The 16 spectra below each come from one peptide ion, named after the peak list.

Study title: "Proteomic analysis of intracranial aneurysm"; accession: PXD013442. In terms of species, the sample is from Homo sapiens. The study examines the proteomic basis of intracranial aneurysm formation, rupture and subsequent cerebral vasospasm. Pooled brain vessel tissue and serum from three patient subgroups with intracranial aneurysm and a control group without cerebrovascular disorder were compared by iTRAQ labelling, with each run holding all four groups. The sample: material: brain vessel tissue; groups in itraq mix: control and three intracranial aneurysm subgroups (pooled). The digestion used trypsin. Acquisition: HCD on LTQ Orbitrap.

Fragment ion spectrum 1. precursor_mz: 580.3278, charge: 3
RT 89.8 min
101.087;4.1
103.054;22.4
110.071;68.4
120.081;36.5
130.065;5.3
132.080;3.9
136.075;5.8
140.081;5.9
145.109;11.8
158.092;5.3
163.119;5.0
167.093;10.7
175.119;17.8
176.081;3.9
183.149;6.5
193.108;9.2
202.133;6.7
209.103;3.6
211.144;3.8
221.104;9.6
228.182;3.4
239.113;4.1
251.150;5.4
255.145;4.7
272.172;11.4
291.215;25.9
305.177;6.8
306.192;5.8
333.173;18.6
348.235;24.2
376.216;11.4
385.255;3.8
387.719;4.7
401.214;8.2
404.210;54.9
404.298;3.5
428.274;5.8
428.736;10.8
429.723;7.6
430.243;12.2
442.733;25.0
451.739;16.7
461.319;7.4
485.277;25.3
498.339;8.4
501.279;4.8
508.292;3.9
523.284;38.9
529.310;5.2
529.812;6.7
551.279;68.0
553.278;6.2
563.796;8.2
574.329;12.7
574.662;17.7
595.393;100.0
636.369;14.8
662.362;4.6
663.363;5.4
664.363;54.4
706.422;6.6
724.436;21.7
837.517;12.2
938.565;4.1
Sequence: (itraq4)-GMAFLHTLEPLIPR, probability 99%
Matched peaks: y5 (595.393), imm(H) (110.071), b4 (551.279), b3 (404.210), b5 (664.363), a4 (523.284), imm(F) (120.081), b7-H2O++ (442.733), y6 (724.436), b2 (333.173), y1 (175.119), precursor-NH3+++ (574.662), b7++ (451.739), a5 (636.369), precursor-H2O+++ (574.329), y7 (837.517), cleaved tag (145.109), y2 (272.172), a3 (376.216), int HT-H2O (221.104), y4 (498.339), b9-H2O++ (563.796), b6++ (401.214), a2 (305.177), b1 (202.133), y9-NH3++ (529.812), y6-H2O (706.422), int PL-CO (183.149), int LH (251.150), y1-NH3 (158.092), y9-H2O++ (529.310), y2-NH3 (255.145), int HT (239.113), y8 (938.565), int PL (211.144), y3 (385.255)

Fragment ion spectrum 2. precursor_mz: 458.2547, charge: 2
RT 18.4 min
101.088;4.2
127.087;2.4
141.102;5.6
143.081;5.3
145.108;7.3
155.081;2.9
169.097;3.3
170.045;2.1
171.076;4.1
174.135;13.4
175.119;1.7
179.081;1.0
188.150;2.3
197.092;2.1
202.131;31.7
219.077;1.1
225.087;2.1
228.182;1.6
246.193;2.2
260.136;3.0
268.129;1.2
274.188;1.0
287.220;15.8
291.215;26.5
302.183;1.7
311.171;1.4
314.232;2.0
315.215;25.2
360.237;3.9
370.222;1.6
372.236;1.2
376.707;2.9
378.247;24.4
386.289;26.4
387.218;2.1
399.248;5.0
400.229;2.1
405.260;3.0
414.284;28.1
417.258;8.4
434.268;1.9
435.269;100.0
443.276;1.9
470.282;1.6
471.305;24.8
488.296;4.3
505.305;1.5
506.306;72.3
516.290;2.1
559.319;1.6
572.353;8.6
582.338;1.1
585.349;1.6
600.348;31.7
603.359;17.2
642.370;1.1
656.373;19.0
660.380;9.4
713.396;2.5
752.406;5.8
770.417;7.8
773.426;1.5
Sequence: (itraq4)-DPGVLDR, probability 90%
Matched peaks: y6 (656.373), cleaved tag (145.108), b1 (260.136), y1 (175.119), y5 (559.319)

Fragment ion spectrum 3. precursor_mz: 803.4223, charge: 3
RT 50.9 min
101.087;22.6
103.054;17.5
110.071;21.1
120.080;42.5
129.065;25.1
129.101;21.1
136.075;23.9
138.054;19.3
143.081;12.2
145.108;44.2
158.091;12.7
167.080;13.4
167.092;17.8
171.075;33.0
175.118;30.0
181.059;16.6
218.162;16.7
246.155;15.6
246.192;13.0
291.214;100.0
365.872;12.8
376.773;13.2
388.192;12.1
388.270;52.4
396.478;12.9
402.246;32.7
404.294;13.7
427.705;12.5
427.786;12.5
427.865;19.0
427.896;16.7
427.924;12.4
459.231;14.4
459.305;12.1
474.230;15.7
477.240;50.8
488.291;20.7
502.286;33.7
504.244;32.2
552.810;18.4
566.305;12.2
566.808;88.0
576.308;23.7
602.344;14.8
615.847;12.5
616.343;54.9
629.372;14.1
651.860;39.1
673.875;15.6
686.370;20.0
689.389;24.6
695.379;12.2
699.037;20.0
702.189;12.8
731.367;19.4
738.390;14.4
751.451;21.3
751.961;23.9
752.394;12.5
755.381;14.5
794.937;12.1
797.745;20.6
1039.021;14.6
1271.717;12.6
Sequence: (itraq4)-TEELNK(itraq4)EVASNSELVQSSR, probability 99%
Matched peaks: b7++ (566.808), b8++ (616.343), y4 (477.240), cleaved tag (145.108), b9++ (651.860), b6++ (502.286), b3 (504.244), y1 (175.118), y6 (689.389), y5 (576.308), precursor-NH3+++ (797.745), b10-H2O++ (686.370), b5 (731.367), a1 (218.162), b1 (246.155), y4-H2O (459.231), int ELNK(itraq4) (629.372), y1-NH3 (158.091), b11++ (752.394), b10++ (695.379)

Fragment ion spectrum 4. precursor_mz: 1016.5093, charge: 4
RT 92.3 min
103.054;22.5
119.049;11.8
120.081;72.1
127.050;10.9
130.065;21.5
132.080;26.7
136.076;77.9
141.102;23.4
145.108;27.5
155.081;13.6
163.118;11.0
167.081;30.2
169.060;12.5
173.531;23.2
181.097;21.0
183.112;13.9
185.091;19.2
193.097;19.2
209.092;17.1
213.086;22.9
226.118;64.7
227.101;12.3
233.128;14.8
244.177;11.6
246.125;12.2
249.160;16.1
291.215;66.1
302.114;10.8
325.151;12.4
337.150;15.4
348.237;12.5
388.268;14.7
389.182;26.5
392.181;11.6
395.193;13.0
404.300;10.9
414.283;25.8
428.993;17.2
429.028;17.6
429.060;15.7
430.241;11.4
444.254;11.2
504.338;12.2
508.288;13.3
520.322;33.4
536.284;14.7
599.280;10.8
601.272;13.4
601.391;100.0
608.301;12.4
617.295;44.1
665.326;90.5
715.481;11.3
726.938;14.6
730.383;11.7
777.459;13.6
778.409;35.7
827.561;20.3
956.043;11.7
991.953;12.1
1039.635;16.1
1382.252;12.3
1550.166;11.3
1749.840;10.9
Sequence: (itraq4)-VEYELSEEGDEPQYLDLPSTATSVNIPDLLPGRK(itraq4), probability 90%
Matched peaks: y4 (601.391), b4 (665.326), imm(Y) (136.076), y1 (291.215), int PQYLD (617.295), b5 (778.409), y8++ (520.322), cleaved tag (145.108), int PQY (389.182), y6++ (414.283), y6 (827.561), y8 (1039.635), b3 (536.284), y12++ (726.938), y13++ (777.459), a3 (508.288), y3 (504.338), int YLD (392.181), b1 (244.177)

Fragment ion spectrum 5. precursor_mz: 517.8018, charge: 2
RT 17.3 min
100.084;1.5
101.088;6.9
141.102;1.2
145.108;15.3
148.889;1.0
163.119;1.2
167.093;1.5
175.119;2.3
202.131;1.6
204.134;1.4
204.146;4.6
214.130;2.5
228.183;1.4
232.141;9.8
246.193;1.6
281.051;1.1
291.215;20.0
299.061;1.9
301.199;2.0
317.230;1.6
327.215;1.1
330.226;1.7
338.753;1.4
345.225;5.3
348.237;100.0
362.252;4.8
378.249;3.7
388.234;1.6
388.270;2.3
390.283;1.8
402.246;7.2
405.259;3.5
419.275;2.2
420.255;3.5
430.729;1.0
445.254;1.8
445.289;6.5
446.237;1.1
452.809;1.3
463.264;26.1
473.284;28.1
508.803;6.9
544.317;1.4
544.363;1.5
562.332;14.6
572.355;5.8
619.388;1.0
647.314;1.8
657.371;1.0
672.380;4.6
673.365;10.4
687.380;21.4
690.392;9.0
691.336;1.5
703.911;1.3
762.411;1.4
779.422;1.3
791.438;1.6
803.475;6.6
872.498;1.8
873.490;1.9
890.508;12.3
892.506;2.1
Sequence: (itraq4)-SIQVDGK(itraq4), probability 90%
Matched peaks: y2 (348.237), b3 (473.284), y3 (463.264), b5 (687.380), y1 (291.215), cleaved tag (145.108), y4 (562.332), y5-NH3 (673.365), b1 (232.141), y5 (690.392), precursor-H2O++ (508.803), y6 (803.475), a3 (445.289), b4 (572.355), b2 (345.225), a1 (204.146), y5-H2O (672.380), y3-H2O (445.254), y2-H2O (330.226), a2 (317.230), y4-H2O (544.317), y3-NH3 (446.237), b2-H2O (327.215)

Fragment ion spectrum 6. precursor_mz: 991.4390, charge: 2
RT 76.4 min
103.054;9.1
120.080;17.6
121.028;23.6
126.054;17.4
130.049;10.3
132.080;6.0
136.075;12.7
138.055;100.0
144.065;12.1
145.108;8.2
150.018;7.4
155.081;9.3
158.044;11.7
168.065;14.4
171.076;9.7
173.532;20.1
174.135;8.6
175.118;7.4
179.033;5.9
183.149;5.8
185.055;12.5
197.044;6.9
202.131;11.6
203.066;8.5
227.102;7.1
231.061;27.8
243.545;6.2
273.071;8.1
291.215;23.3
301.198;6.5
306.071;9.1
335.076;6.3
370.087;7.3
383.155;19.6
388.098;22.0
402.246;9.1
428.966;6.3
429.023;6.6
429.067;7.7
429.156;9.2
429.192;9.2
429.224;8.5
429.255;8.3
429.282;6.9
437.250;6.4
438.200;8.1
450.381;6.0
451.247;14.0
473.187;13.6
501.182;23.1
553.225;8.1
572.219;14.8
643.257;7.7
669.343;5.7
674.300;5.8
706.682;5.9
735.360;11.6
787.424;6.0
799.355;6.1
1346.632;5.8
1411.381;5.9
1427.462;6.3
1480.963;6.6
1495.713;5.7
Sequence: (ac)-DDDIAALVVDNGSGM(ox)C(cam)K(itraq4), probability 90%
Matched peaks: y1 (291.215), b4 (501.182), b3 (388.098), b5 (572.219), y2 (451.247), a4 (473.187), b1 (158.044), y6-CH4SO (735.360), a1 (130.049), cleaved tag (145.108), b2 (273.071), b6 (643.257), b3-H2O (370.087), y6 (799.355)

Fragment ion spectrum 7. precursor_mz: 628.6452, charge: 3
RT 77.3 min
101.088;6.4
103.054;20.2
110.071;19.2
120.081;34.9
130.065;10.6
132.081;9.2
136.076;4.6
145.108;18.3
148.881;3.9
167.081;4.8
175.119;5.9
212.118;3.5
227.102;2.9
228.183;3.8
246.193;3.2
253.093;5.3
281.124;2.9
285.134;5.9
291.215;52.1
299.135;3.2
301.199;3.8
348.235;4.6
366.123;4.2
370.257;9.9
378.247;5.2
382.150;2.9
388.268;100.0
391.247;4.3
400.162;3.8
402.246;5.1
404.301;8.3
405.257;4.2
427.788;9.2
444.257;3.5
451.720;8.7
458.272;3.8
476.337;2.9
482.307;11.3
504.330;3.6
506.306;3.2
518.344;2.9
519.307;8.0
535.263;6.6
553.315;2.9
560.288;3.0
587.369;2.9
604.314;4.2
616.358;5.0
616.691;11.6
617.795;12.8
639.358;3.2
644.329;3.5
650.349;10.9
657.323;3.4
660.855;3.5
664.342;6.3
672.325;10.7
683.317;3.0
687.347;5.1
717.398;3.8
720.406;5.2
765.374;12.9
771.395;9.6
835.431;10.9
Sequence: (itraq4)-VFITDDFHDMMPK(itraq4), probability 99%
Matched peaks: y2 (388.268), y1 (291.215), imm(F) (120.081), imm(H) (110.071), cleaved tag (145.108), y5 (765.374), b9++ (617.795), b6 (835.431), y4 (650.349), y2-H2O (370.257), y6++ (451.720), y3 (519.307), int FH (285.134), int HD (253.093), b5 (720.406), b2 (391.247), int DFH (400.162), b3 (504.330), b8++ (560.288), b10++ (683.317), b4-H2O (587.369), a3 (476.337)

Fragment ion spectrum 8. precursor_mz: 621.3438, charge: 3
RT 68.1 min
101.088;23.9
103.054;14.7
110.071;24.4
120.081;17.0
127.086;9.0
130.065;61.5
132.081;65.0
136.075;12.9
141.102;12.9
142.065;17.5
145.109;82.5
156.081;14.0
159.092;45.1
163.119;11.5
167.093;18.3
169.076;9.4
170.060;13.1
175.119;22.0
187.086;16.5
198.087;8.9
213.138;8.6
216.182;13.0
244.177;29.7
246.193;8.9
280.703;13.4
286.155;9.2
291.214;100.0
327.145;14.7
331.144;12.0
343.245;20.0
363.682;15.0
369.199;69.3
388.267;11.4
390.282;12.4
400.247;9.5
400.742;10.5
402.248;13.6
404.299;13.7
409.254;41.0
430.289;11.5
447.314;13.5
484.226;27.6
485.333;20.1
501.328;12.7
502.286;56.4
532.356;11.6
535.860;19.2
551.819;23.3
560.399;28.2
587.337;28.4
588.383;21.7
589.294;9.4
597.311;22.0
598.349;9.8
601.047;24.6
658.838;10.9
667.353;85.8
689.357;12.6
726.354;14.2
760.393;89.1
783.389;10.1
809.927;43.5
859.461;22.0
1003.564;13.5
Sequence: (itraq4)-VVWC(cam)AVGEQELRK(itraq4), probability 99%
Matched peaks: y1 (291.214), b5 (760.393), y10++ (667.353), cleaved tag (145.109), y7++ (502.286), imm(W) (159.092), y12++ (809.927), y5++ (409.254), b1 (244.177), y9++ (587.337), y3 (560.399), y8++ (551.819), b6 (859.461), b2 (343.245), y2 (447.314), y7 (1003.564), y3++ (280.703), a1 (216.182), a3 (501.328), b4 (689.357), int C(cam)AV (331.144), y2-NH3 (430.289), y10-NH3++ (658.838), y5-NH3++ (400.742), y5-H2O++ (400.247), int VW (286.155)

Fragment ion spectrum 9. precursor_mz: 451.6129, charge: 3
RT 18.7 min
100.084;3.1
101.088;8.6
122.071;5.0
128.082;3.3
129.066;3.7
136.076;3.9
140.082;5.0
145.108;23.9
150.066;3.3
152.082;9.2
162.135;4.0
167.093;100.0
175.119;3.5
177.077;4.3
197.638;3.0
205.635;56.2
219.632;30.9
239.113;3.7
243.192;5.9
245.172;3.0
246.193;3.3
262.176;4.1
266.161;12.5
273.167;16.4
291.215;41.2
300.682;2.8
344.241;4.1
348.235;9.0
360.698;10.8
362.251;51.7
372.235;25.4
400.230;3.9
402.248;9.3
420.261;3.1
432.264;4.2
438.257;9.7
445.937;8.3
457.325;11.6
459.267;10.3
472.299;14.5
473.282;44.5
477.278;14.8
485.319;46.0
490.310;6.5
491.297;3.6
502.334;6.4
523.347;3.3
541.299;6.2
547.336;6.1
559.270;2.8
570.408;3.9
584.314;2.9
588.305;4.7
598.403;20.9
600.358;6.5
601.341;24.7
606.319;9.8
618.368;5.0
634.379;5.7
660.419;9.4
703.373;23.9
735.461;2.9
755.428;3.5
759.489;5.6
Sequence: (itraq4)-QVLLHQQAK(itraq4), probability 99%
Matched peaks: y2 (362.251), b3 (485.319), y3-NH3 (473.282), y1 (291.215), b2 (372.235), y4-NH3 (601.341), cleaved tag (145.108), b4 (598.403), b1 (273.167), y3-H2O (472.299), a3 (457.325), precursor-NH3+++ (445.937), y3 (490.310), y4-H2O (600.358), y4 (618.368), b6++ (432.264), a2 (344.241), a4 (570.408), y7++ (491.297), y5 (755.428), a1 (245.172), b5 (735.461)

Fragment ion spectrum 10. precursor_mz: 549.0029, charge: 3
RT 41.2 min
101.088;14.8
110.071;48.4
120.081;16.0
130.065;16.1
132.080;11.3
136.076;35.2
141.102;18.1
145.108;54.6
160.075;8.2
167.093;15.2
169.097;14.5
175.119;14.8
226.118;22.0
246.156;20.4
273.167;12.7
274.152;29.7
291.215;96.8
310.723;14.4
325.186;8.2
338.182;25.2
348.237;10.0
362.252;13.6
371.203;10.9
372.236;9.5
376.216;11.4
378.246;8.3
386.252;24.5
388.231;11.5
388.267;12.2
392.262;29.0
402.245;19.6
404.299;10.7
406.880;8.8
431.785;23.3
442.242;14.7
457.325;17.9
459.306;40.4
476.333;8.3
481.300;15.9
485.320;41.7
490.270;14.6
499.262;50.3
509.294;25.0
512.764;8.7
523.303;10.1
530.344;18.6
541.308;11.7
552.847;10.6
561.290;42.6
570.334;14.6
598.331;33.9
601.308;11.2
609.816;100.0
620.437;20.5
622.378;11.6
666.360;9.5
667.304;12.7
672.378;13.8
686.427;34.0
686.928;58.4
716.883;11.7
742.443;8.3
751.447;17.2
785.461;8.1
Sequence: (itraq4)-EPAVLELEGK(itraq4)K(itraq4), probability 99%
Matched peaks: y1 (291.215), cleaved tag (145.108), y10++ (686.427), b1 (274.152), y5++ (431.785), y3 (620.437), a1 (246.156), b3 (442.242), y3++ (310.723), b4 (541.308), b2 (371.203), y7++ (552.847), b4-H2O (523.303)

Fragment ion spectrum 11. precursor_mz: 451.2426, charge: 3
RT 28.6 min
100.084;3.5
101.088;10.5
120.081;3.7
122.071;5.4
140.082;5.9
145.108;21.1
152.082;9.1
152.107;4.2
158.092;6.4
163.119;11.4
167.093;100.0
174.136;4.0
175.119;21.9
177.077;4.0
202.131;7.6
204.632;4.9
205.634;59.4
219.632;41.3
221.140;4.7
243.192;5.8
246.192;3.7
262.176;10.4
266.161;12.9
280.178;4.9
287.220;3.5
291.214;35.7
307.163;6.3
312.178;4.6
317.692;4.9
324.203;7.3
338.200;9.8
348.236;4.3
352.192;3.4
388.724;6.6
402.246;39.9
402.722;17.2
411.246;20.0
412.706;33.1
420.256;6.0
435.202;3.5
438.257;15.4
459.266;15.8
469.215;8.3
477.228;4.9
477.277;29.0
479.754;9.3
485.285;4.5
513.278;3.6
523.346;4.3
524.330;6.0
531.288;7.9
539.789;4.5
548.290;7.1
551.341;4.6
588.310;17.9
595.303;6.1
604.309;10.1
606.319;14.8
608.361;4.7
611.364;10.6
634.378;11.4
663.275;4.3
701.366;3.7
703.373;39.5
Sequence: (itraq4)-EK(itraq4)EELMER, probability 90%
Matched peaks: y1 (175.119), cleaved tag (145.108), b4++ (402.722), b5++ (459.266), b3++ (338.200), y4 (548.290), y1-NH3 (158.092), y7++ (539.789), y3 (435.202)

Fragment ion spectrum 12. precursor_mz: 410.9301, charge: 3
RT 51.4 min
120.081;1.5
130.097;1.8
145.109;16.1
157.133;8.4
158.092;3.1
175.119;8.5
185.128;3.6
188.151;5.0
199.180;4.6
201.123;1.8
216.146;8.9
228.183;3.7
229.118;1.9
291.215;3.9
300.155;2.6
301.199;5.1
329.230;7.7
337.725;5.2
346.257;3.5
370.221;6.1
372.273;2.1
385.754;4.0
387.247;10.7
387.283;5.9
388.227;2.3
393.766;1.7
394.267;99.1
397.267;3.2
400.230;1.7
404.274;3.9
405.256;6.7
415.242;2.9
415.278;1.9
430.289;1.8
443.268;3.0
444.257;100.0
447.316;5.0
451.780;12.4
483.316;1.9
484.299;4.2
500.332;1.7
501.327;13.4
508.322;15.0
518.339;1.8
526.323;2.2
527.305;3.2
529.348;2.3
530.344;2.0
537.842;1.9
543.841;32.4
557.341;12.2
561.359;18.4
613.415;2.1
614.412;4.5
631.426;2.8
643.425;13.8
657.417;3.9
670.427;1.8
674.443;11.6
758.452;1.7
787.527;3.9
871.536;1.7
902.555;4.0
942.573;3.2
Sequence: (itraq4)-ALDLINK(itraq4)R, probability 99%
Matched peaks: b3 (444.257), y5++ (394.267), y3 (561.359), cleaved tag (145.109), y7++ (508.322), y6++ (451.780), b4 (557.341), y4 (674.443), int NK(itraq4) (387.247), b1 (216.146), y1 (175.119), b2 (329.230), precursor-NH3+++ (405.256), y4++ (337.725), y2 (447.316), a1 (188.151), y6 (902.555), y5-NH3++ (385.754), y5 (787.527), y4-NH3 (657.417), y1-NH3 (158.092), y6-NH3++ (443.268), a4 (529.348), int LINK(itraq4) (613.415), int LD (229.118), y2-NH3 (430.289), b5 (670.427), int LD-CO (201.123), int INK(itraq4) (500.332)

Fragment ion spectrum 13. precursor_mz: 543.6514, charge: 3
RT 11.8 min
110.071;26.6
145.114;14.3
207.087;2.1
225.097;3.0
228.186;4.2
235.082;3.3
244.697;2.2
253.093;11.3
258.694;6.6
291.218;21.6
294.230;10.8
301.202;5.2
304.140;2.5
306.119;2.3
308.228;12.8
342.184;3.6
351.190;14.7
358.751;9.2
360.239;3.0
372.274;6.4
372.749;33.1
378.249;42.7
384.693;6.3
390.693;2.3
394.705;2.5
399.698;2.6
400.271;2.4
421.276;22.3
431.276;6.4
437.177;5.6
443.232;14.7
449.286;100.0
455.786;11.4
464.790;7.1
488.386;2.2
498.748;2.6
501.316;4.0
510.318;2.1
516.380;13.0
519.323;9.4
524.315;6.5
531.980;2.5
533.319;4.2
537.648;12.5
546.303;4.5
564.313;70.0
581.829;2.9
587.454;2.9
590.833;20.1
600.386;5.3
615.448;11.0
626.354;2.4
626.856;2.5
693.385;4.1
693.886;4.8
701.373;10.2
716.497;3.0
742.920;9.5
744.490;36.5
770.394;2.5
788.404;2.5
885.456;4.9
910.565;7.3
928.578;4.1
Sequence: (itraq4)-VK(itraq4)VEPSHDASK(itraq4), probability 99%
Matched peaks: y3 (449.286), y4 (564.313), y2 (378.249), b4 (744.490), b4++ (372.749), imm(H) (110.071), b5++ (421.276), y1 (291.218), b8++ (590.833), y7++ (443.232), y5++ (351.190), b2 (516.380), b3++ (308.228), precursor-H2O+++ (537.648), b6-H2O++ (455.786), int HD (253.093), b3 (615.448), y5 (701.373), b6-H2O (910.565), b6++ (464.790), b2++ (258.694), b7-H2O++ (524.315), y3-H2O (431.276), int K(itraq4)V (372.274), int PSHD (437.177), y7 (885.456), y10++ isotope (693.886), y4-H2O (546.303), b7++ (533.319), y10++ (693.385), b6 (928.578), int K(itraq4)VE (501.316), y5-H2O++ (342.184), int SH (225.097), y2-H2O (360.239), a4 (716.497), b8-H2O++ (581.829), a3 (587.454), y8-H2O++ (498.748), y6 (788.404), b9++ isotope (626.856), y6-H2O (770.394), y6++ (394.705), b9++ (626.354), a2 (488.386), int SH-H2O (207.087)

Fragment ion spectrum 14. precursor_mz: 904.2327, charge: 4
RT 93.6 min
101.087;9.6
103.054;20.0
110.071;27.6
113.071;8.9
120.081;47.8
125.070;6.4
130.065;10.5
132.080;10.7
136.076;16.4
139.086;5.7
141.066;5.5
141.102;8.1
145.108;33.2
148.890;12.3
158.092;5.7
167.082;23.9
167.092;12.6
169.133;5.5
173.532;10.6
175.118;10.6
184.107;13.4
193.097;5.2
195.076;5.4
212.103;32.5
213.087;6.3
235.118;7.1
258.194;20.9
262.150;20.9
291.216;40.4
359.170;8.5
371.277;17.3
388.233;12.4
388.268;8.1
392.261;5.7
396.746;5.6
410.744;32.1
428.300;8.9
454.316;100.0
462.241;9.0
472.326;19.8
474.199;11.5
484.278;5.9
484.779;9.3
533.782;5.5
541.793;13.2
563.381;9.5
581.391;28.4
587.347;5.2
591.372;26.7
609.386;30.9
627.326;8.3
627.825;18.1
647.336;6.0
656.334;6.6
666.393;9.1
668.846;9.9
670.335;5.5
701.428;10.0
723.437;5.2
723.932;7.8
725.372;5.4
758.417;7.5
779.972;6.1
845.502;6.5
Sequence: (itraq4)-IITHPNFNGNTLDNDIM(ox)LIK(itraq4)LSSPATLNSR, probability 90%
Matched peaks: b3-H2O (454.316), imm(F) (120.081), cleaved tag (145.108), int PN (212.103), b6++ (410.744), b4 (609.386), a4 (581.391), imm(H) (110.071), b4-H2O (591.372), b1 (258.194), y2 (262.150), b3 (472.326), b2 (371.277), int PN-CO (184.107), y1 (175.118), b11-NH3++ (668.846), y3-NH3 (359.170), y7 (758.417), int HP (235.118), b7++ (484.278), y1-NH3 (158.092)

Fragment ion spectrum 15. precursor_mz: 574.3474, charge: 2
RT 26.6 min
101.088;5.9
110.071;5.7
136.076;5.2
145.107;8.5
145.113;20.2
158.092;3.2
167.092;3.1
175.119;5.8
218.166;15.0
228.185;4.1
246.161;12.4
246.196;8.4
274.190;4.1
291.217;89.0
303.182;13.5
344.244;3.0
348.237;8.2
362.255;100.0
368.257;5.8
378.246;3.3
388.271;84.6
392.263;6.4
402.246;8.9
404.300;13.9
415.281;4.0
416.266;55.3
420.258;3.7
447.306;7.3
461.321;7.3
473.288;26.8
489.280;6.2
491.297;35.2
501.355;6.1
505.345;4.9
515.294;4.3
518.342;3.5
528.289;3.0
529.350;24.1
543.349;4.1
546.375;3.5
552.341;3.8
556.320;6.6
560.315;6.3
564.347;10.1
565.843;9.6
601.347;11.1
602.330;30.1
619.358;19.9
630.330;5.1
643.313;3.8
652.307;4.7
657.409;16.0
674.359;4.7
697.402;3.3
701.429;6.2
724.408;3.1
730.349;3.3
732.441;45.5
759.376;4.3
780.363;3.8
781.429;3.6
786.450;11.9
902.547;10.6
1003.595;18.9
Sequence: (itraq4)-TGILQEAK(itraq4), probability 99%
Matched peaks: y2 (362.255), y1 (291.217), a3 (388.271), b3 (416.266), y5 (732.441), y3 (491.297), y4-NH3 (602.330), y3-H2O (473.288), b4 (529.350), y4 (619.358), b5 (657.409), a1 (218.166), b2 (303.182), b1 (246.161), b6 (786.450), y4-H2O (601.347), y7 (902.547), precursor-NH3++ (565.843), a4 (501.355), y1-NH3 (274.190), y2-H2O (344.244)

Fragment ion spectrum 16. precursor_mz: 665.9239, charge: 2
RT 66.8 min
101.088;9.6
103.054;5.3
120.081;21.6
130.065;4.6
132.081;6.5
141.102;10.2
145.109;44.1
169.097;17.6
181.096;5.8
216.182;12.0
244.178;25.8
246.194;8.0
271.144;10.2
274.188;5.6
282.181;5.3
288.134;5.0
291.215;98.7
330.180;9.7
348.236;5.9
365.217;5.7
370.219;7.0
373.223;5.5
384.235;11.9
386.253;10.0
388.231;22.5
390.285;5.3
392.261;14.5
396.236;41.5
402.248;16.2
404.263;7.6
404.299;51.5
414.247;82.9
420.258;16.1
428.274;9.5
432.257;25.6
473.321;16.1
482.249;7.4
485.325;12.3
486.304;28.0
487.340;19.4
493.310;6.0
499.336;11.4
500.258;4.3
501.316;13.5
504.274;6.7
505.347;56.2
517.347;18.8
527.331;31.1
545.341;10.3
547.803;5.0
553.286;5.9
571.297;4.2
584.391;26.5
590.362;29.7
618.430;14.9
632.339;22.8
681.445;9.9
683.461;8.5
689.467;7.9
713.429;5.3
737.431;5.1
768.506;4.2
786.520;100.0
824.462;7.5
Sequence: (itraq4)-VSTLPAITLK(itraq4), probability 90%
Matched peaks: y6 (786.520), y1 (291.215), b3-H2O (414.247), y3 (505.347), y2 (404.299), cleaved tag (145.109), b4-H2O (527.331), b1 (244.178), b3 (432.257), y3-H2O (487.340), a4 (517.347), int PA (169.097), y4 (618.430), a1 (216.182), b4 (545.341), int PA-CO (141.102), y5 (689.467), a3 (404.263), y1-NH3 (274.188), b6 (713.429), int LPA (282.181), y6-H2O (768.506)